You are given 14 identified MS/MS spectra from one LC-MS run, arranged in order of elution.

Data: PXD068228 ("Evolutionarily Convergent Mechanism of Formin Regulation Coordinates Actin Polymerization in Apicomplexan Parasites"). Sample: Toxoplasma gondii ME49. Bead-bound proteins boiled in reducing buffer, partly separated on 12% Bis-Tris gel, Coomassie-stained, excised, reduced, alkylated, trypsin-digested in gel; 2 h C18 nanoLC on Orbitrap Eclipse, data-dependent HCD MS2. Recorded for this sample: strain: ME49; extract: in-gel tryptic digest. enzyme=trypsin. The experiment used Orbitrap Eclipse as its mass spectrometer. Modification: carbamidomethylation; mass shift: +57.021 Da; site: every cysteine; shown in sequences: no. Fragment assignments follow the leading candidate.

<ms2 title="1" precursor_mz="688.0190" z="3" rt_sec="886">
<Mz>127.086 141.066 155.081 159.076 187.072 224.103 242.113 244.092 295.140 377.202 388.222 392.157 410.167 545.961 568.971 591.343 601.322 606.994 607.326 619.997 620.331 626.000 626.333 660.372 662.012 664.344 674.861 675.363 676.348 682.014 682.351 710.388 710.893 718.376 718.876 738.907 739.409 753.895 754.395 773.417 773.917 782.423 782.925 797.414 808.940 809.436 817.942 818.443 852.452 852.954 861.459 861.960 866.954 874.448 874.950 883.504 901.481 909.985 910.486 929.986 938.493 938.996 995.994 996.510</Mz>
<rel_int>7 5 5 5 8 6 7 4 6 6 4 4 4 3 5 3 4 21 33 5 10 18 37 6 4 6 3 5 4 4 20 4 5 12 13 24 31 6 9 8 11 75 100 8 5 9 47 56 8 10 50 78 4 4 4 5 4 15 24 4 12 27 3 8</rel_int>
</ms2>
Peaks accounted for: {"a2": 159.076, "b2": 187.072, "int(GPS-H2O)": 224.103, "int(GPS)": 242.113, "b3": 244.092, "y4": 388.222, "b5-H2O": 410.167, "y11^2": 591.343, "y18^3": 606.994, "y18^3 M+1": 607.326, "y19^3": 626.000, "y19^3 M+1": 626.333, "y20^3": 664.344, "parent-H2O^3": 682.014, "parent-NH3^3": 682.351, "y14^2": 738.907, "y14^2 M+1": 739.409, "y15-H2O^2": 773.417, "y15-NH3^2": 773.917, "y15^2": 782.423, "y15^2 M+1": 782.925, "y16-H2O^2": 808.940, "y16-NH3^2": 809.436, "y16^2": 817.942, "y16^2 M+1": 818.443, "y17-H2O^2": 852.452, "y17-H2O^2 M+1": 852.954, "y17^2": 861.459, "y17^2 M+1": 861.960, "y8": 883.504, "y18^2": 909.985, "y18^2 M+1": 910.486, "y19-NH3^2": 929.986, "y19^2": 938.493, "y19^2 M+1": 938.996}
Call: ADGPSASGTHAARPLREPGSK
Estimated confidence: 99%
Modifications: none | Molecular formula: C85H140N30O30 | Precursor mass error: +0.0 ppm | Precursor neutral mass: 2061.035 Da | Order taken from the database: G8-H10, A11-R13, P14-E17, P18-K21

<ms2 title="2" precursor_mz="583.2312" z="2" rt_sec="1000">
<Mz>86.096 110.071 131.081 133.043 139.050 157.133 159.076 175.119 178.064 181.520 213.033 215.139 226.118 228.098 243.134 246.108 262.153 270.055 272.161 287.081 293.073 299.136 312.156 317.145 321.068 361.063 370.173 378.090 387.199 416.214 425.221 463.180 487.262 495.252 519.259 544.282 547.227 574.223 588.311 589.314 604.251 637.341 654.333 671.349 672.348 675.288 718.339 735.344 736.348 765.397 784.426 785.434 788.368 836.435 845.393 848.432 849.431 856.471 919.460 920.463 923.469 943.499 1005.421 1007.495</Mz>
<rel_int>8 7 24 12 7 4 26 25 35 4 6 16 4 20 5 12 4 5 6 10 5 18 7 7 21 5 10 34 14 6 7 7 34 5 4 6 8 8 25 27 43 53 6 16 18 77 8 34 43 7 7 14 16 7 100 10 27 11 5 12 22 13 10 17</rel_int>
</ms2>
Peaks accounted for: {"immonium L/I": 86.096, "a1": 133.043, "y1": 175.119, "a2": 293.073, "b2": 321.068, "y3-NH3": 370.173, "b3": 378.090, "y3": 387.199, "y4": 547.227, "parent-H2O^2": 574.223, "y5": 604.251, "y6": 675.288, "y7": 788.368, "y8": 845.393, "y9": 1005.421}
Call: CCGLAGCPDR
Estimated confidence: 99%
Modifications: only the fixed ones | Molecular formula: C43H72N16O16S3 | Precursor mass error: +0.4 ppm | Precursor neutral mass: 1164.448 Da | Order taken from the database: P8-D9
Likely interfering peptide: SASALM(ox)TPQSR, 2+, precursor 582.79. Ions: b2 159.076, b3 246.108, y2 262.153, b4 317.145, y4 487.262, y5 588.311, y6 735.344, y7 848.432, y8 919.460

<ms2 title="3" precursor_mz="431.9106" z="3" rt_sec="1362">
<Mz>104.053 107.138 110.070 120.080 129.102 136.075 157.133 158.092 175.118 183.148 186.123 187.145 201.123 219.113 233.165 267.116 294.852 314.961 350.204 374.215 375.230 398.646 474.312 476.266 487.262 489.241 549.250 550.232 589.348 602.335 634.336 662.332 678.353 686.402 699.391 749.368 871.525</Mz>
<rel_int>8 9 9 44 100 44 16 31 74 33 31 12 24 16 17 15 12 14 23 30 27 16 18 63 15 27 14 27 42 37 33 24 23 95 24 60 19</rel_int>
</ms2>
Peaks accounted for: {"immonium M": 104.053, "immonium Y": 136.075, "y1-NH3": 158.092, "y1": 175.118, "y4": 476.266, "y5": 589.348, "y6": 686.402, "y8": 871.525}
Call: KYMGKPLAMVR
Estimated confidence: 99%
Modifications: none | Molecular formula: C58H100N16O13S2 | Precursor mass error: +0.2 ppm | Precursor neutral mass: 1292.710 Da | Order taken from the database: K1-M3, G4-K5, A8-V10

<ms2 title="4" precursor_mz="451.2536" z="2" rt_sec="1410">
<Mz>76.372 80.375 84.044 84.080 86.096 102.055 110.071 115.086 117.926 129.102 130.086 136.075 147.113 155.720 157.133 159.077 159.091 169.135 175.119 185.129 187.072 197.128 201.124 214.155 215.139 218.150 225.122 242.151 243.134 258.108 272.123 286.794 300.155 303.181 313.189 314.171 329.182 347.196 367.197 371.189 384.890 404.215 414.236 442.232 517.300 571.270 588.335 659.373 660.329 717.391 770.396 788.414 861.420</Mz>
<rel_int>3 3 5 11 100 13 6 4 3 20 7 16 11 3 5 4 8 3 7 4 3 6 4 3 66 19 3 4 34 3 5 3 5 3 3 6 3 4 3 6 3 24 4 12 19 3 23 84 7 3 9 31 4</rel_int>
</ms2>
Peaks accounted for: {"immonium E-H2O": 84.044, "immonium K-NH3": 84.080, "immonium L/I": 86.096, "immonium E": 102.055, "y1-H2O": 129.102, "y1-NH3": 130.086, "y1": 147.113, "y2-NH3": 201.124, "a2": 215.139, "y2": 218.150, "b2-H2O": 225.122, "int(AAV)": 242.151, "b2": 243.134, "int(EAA)": 272.123, "int(AVE)": 300.155, "b3": 314.171, "b4-H2O": 367.197, "y5": 517.300, "y6": 588.335, "y7": 659.373, "y8": 788.414}
Call: IEAAVEAAK
Estimated confidence: 95%
Modifications: none | Molecular formula: C39H68N10O14 | Precursor mass error: +1.1 ppm | Precursor neutral mass: 900.493 Da | Order taken from the database: V5-A7

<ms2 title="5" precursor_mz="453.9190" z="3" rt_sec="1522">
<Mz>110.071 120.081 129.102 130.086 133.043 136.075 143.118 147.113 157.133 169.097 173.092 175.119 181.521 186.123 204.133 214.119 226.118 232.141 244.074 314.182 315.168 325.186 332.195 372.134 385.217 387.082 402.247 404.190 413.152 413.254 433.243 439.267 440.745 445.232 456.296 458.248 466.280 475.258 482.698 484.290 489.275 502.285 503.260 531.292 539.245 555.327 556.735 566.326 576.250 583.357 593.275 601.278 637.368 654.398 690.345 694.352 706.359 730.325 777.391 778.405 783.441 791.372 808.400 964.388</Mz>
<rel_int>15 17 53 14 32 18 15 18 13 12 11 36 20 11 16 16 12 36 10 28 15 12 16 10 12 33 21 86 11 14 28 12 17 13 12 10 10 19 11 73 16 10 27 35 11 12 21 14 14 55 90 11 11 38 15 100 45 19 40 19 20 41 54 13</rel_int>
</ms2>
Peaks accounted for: {"y1-H2O": 129.102, "y1-NH3": 130.086, "immonium C(cam)": 133.043, "y1": 147.113, "y2-H2O": 186.123, "y2": 204.133, "b2-NH3": 226.118, "b3": 314.182, "y3-NH3": 315.168, "y3": 332.195, "b4": 413.254, "y4": 433.243, "a5": 456.296, "b5-H2O": 466.280, "b5": 484.290, "b6-NH3": 566.326, "y5-NH3": 576.250, "b6": 583.357, "y5": 593.275, "b7-NH3": 637.368, "b7": 654.398, "y6": 706.359, "y7": 777.391}
Call: KNAVAVALCTQGK
Estimated confidence: 99%
Modifications: only the fixed ones | Molecular formula: C57H102N18O18S | Precursor mass error: +0.8 ppm | Precursor neutral mass: 1358.735 Da | Order taken from the database: K1-A3
Likely interfering peptide: VNYENLR, 2+, precursor 454.24. Ions: y1 175.119, b2 214.119, y3 402.247, y4 531.292, y5 694.352, y6 808.400

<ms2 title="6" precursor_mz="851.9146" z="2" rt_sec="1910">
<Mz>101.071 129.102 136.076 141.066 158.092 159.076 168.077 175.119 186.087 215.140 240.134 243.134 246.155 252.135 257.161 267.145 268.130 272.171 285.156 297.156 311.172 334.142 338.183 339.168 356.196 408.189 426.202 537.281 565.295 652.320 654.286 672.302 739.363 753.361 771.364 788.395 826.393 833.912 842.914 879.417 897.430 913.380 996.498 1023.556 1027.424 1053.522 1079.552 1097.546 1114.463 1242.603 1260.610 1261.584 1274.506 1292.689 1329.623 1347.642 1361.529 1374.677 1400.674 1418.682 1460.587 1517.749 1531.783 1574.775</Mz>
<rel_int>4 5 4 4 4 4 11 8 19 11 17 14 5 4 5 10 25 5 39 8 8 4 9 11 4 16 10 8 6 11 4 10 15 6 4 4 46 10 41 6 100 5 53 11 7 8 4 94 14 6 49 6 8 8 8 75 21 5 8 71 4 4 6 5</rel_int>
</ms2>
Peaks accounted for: {"a1": 101.071, "immonium Y": 136.076, "int(AS-H2O)": 141.066, "a2": 158.092, "int(AS)": 159.076, "b2-H2O": 168.077, "y1": 175.119, "b2": 186.087, "a3": 257.161, "b3-H2O": 267.145, "b3-NH3": 268.130, "b3": 285.156, "b4-H2O": 338.183, "b4-NH3": 339.168, "b4": 356.196, "b5-NH3": 426.202, "y5": 565.295, "y7": 739.363, "b8-H2O": 788.395, "y8": 826.393, "parent-H2O^2": 842.914, "y9-H2O": 879.417, "y9": 897.430, "y10": 996.498, "y11": 1097.546, "y12-H2O": 1242.603, "y12": 1260.610, "y13-H2O": 1329.623, "y13": 1347.642, "y14-H2O": 1400.674, "y14": 1418.682, "y15": 1517.749, "y16": 1574.775}
Call: QGVASYTVASSSTTTSR
Estimated confidence: 99%
Modifications: none | Molecular formula: C69H115N21O29 | Precursor mass error: -1.4 ppm | Precursor neutral mass: 1701.815 Da | Order taken from the database: T13-S16
Likely interfering peptide: ELVSCSNCTDYQAR, 2+, precursor 851.86. Ions: b2 243.134, y2 246.155, y4 537.281, y7 913.380, y8 1027.424, y9 1114.463, y11 1361.529, y12 1460.587

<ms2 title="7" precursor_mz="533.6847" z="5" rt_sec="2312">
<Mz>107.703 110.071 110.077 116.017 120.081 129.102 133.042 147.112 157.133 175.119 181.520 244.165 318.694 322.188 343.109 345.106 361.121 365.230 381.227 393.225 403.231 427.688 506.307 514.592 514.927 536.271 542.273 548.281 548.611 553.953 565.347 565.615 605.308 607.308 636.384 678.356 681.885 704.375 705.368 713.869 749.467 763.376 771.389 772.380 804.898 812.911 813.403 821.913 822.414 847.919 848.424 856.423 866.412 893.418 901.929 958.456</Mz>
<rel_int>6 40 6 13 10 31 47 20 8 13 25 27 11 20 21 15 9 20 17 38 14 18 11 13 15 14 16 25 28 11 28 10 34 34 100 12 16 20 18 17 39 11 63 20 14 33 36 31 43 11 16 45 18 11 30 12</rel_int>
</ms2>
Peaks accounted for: {"immonium H": 110.071, "b2^2": 129.102, "immonium C(cam)": 133.042, "y1": 147.112, "y2": 244.165, "y6^2": 318.694, "int(ALH)": 322.188, "y3": 381.227, "int(AALH)": 393.225, "b14^3": 514.592, "b14^3 M+1": 514.927, "b15^3": 548.281, "b15^3 M+1": 548.611, "y5": 565.347, "y6": 636.384, "b12^2": 678.356, "b13-NH3^2": 705.368, "b13^2": 713.869, "y7": 749.467, "b14^2": 771.389, "b15-H2O^2": 812.911, "b15-NH3^2": 813.403, "b15^2": 821.913, "b15^2 M+1": 822.414, "b16-NH3^2": 893.418, "b16^2": 901.929, "b17^2": 958.456}
Call: KKTDSSQQQRPAADTCIIAALHPK
Estimated confidence: 99%
Modifications: only the fixed ones | Molecular formula: C112H190N36O37S | Precursor mass error: +2.2 ppm | Precursor neutral mass: 2663.387 Da | Order taken from the database: T3-A12, A20-L21
Likely interfering peptide: EACVAMLDR, 2+, precursor 532.75. Ions: y1 175.119, b3 361.121, y3 403.231, y5 605.308, y6 704.375

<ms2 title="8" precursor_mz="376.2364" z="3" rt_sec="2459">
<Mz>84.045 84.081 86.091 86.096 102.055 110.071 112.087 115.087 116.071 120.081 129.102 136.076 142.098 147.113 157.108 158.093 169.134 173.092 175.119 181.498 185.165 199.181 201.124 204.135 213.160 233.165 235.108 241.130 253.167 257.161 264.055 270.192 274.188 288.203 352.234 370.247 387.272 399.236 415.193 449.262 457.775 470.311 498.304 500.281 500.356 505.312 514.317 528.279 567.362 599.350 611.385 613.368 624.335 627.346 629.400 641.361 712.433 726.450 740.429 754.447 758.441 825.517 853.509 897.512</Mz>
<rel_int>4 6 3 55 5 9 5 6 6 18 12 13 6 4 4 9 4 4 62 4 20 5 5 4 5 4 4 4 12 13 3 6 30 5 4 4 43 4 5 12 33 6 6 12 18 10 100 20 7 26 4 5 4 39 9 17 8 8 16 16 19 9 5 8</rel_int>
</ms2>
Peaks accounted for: {"immonium E-H2O": 84.045, "immonium L/I": 86.096, "immonium E": 102.055, "immonium R-NH3": 112.087, "y1-H2O": 157.108, "y1-NH3": 158.093, "y1": 175.119, "a2": 185.165, "b2": 213.160, "y2-NH3": 257.161, "int(LR)": 270.192, "y2": 274.188, "b3-NH3": 352.234, "y3-NH3": 370.247, "y3": 387.272, "int(LRE)": 399.236, "int(REE)": 415.193, "y7-NH3^2": 449.262, "y7^2": 457.775, "a4": 470.311, "b4": 498.304, "y4": 500.356, "y8-H2O^2": 505.312, "y8^2": 514.317, "int(LREE)": 528.279, "a5": 599.350, "y5-H2O": 611.385, "b5": 627.346, "y5": 629.400, "a6": 712.433, "b6": 740.429, "y6": 758.441, "a7": 825.517, "b7": 853.509, "y7-NH3": 897.512}
Call: VLREELLVR
Estimated confidence: 99%
Modifications: none | Molecular formula: C50H91N15O14 | Precursor mass error: +0.3 ppm | Precursor neutral mass: 1125.687 Da | Order taken from the database: none

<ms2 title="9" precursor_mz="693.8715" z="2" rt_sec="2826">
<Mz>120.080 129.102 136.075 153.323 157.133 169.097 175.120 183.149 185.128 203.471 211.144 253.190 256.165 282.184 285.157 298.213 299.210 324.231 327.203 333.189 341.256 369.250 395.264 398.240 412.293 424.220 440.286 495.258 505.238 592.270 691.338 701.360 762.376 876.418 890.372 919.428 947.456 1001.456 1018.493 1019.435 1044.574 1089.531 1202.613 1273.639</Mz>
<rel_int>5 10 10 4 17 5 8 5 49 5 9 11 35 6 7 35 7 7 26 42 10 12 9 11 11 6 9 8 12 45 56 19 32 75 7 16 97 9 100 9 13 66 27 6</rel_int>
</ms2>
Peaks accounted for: {"a2": 157.133, "y1": 175.120, "b2": 185.128, "int(ALA)": 256.165, "int(NAV)": 285.157, "b3": 298.213, "int(ALAA)": 327.203, "y3": 333.189, "a4": 341.256, "b4": 369.250, "a5": 412.293, "b5": 440.286, "y5": 505.238, "y6": 592.270, "y7": 691.338, "y8": 762.376, "y9": 876.418, "y10": 947.456, "y11": 1018.493, "y12": 1089.531, "y13": 1202.613}
Call: LALAAANAVSGDGTR
Estimated confidence: 99%
Modifications: none | Molecular formula: C57H99N19O21 | Precursor mass error: +1.6 ppm | Precursor neutral mass: 1385.728 Da | Order taken from the database: L1-A2, G11-D12, G13-T14

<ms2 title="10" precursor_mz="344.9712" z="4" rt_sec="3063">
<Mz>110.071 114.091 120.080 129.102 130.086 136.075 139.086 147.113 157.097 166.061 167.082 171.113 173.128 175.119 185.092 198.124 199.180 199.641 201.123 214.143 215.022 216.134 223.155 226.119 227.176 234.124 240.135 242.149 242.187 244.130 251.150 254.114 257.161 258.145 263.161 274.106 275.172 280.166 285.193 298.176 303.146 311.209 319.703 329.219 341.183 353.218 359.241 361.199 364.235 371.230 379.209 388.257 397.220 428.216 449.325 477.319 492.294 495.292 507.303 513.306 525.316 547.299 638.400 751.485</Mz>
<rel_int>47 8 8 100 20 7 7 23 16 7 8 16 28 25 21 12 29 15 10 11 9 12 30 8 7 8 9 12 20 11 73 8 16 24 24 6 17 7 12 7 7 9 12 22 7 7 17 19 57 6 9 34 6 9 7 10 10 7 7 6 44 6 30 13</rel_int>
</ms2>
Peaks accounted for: {"immonium H": 110.071, "y1-H2O": 129.102, "y1-NH3": 130.086, "y1": 147.113, "b2": 242.187, "y2-H2O": 257.161, "y2-NH3": 258.145, "y4^2": 263.161, "y2": 275.172, "int(PSL-H2O)": 280.166, "int(PSL)": 298.176, "b3-H2O": 311.209, "y5^2": 319.703, "b3": 329.219, "int(LLH)": 364.235, "y3-NH3": 371.230, "int(HLQ)": 379.209, "y3": 388.257, "int(LLLH)": 477.319, "int(LHLQ)": 492.294, "b5-H2O": 495.292, "y4-H2O": 507.303, "b5": 513.306, "y4": 525.316, "y5": 638.400, "y6": 751.485}
Call: LKSPSLLLHLQK
Estimated confidence: 99%
Modifications: none | Molecular formula: C64H113N17O16 | Precursor mass error: +0.4 ppm | Precursor neutral mass: 1375.856 Da | Order taken from the database: L1-K2, P4-S5

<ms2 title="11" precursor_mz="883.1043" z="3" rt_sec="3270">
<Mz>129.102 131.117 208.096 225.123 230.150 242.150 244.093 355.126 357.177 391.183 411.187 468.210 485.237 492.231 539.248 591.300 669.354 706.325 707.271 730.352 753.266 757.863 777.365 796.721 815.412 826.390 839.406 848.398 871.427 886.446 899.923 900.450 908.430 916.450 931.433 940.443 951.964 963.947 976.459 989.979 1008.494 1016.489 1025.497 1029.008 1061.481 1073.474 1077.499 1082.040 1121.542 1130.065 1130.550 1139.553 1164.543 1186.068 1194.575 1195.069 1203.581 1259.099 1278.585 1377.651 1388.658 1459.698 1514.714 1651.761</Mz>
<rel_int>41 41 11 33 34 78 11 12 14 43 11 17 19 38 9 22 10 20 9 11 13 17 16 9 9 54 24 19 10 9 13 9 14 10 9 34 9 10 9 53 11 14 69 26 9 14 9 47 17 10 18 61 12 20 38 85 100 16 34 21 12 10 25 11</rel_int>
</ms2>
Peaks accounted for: {"b2-NH3": 225.123, "int(TK)": 230.150, "b2": 242.150, "int(QD)": 244.093, "int(QDL)": 357.177, "y3": 391.183, "b4-NH3": 468.210, "b4": 485.237, "y4": 492.231, "y5": 591.300, "b6": 669.354, "y6": 706.325, "y14^2": 757.863, "y7": 777.365, "y15^2": 826.390, "y8": 848.398, "b16^2": 900.450, "y17-H2O^2": 931.433, "y17^2": 940.443, "y9": 976.459, "y18^2": 989.979, "y19-H2O^2": 1016.489, "y19^2": 1025.497, "b19^2": 1029.008, "y10": 1077.499, "y20^2": 1082.040, "y21-H2O^2": 1130.550, "y21^2": 1139.553, "y11": 1164.543, "y22-H2O^2": 1194.575, "y22-NH3^2": 1195.069, "y22^2": 1203.581, "y23-NH3^2": 1259.099, "y12": 1278.585, "y13": 1377.651, "y14": 1514.714, "y15": 1651.761}
Call: LQQDLAVIDHHVNSTQAADVTKDE
Estimated confidence: 99%
Modifications: none | Molecular formula: C111H179N33O42 | Precursor mass error: +1.0 ppm | Precursor neutral mass: 2646.291 Da | Order taken from the database: L1-Q2, I8-D9, K22-E24

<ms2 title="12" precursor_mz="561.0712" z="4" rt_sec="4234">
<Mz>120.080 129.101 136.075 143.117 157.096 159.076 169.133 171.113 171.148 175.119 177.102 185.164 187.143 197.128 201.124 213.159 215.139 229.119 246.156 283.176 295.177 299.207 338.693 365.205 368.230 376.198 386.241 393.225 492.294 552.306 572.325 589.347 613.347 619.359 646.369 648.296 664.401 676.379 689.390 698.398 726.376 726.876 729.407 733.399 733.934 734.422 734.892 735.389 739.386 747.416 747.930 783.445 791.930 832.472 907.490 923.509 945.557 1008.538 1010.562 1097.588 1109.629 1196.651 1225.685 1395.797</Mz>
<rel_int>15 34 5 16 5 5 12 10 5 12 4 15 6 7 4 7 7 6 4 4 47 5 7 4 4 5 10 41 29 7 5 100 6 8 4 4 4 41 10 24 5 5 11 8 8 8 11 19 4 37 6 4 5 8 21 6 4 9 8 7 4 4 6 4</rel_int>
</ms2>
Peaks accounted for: {"immonium F": 120.080, "int(GV-CO)": 129.101, "a2": 143.117, "int(GV)": 157.096, "int(TG)": 159.076, "int(PV-CO)": 169.133, "b2": 171.113, "y1": 175.119, "int(LV-CO)": 185.164, "int(PV)": 197.128, "int(VE-CO)": 201.124, "int(LV)": 213.159, "int(VE)": 229.119, "y2": 246.156, "int(PGK)": 283.176, "y5^2": 295.177, "b3": 299.207, "y6^2": 338.693, "y7-H2O^2": 365.205, "b4-H2O": 368.230, "y3-NH3": 376.198, "b4": 386.241, "y3": 393.225, "y4": 492.294, "y5-NH3": 572.325, "y5": 589.347, "b12^2": 619.359, "y6": 676.379, "b14-H2O^2": 689.390, "b14^2": 698.398, "y7-H2O": 729.407, "y7": 747.416, "b15^2": 747.930, "b16^2": 783.445, "b14": 1395.797}
Call: AVKSPGKLVELDTGVASPVFAR
Estimated confidence: 99%
Modifications: none | Molecular formula: C101H169N27O30 | Precursor mass error: +1.3 ppm | Precursor neutral mass: 2240.256 Da | Order taken from the database: A1-V2, P5-D12, T13-G14

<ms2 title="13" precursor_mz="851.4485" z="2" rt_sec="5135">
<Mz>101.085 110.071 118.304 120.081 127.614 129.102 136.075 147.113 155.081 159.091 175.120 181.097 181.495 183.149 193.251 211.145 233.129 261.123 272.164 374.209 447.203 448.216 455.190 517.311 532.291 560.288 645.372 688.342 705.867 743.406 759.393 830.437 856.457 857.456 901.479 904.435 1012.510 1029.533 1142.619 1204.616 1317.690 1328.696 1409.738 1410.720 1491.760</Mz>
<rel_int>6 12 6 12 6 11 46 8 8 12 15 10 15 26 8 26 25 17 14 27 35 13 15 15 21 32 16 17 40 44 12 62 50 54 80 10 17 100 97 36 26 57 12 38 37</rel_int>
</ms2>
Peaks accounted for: {"immonium Y": 136.075, "immonium W": 159.091, "y1": 175.120, "a2": 183.149, "b2": 211.145, "int(PY-CO)": 233.129, "int(PY)": 261.123, "b3": 374.209, "int(PYW)": 447.203, "y5": 517.311, "a4": 532.291, "b4": 560.288, "int(PYWLQ)": 688.342, "y7": 743.406, "y8": 830.437, "y9": 901.479, "y10-NH3": 1012.510, "y10": 1029.533, "y11": 1142.619, "y12": 1328.696, "y13": 1491.760}
Call: LPYWLQASPEATGLR
Estimated confidence: 99%
Modifications: none | Molecular formula: C79H120N20O22 | Precursor mass error: -3.6 ppm | Precursor neutral mass: 1700.882 Da | Order taken from the database: L1-P2, P9-E10, A11-L14

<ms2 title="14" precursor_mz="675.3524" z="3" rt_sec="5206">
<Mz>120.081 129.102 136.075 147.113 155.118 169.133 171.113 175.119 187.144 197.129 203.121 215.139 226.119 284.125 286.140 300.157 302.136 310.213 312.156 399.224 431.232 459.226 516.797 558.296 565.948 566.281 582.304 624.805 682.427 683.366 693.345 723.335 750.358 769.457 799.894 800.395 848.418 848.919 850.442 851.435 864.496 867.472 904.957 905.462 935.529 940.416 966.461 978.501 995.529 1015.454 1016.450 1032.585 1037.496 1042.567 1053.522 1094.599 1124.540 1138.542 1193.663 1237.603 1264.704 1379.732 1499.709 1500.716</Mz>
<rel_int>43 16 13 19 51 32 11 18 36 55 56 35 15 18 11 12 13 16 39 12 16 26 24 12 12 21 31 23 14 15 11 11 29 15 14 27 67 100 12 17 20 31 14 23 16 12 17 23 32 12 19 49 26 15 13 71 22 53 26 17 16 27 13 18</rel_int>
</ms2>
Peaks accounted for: {"y1-H2O": 129.102, "y1": 147.113, "a2": 203.121, "y7-NH3": 850.442, "y7": 867.472, "y8-NH3": 978.501, "y8": 995.529, "y9": 1094.599, "y10": 1193.663, "y11": 1264.704, "y12": 1379.732}
Call: VMDSVLDAVVQNQDLHLK
Estimated confidence: 90%
Modifications: none | Molecular formula: C87H146N24O29S | Precursor mass error: -2.7 ppm | Precursor neutral mass: 2023.035 Da | Order taken from the database: V1-L6, N12-L17